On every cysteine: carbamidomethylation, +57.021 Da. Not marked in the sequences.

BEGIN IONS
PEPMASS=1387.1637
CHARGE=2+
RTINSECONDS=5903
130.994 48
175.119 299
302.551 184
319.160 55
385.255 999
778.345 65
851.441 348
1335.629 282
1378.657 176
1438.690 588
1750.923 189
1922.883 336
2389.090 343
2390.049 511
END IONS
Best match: WMPGQPRPPYLDGSAPGDFGFDPLR
Probability: 60%
Annotation: [(385.255, "y3"), (1438.690, "b12"), (851.441, "y7"), (1922.883, "b18"), (175.119, "y1"), (1335.629, "y13"), (1378.657, "parent-NH3++")]

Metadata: The origin of the sample is Cajanus cajan. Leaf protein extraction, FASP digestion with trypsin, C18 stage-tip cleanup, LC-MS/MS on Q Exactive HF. Sample details: material: leaf. The protein sample was treated with trypsin for digestion. Spectrometer: Q Exactive HF.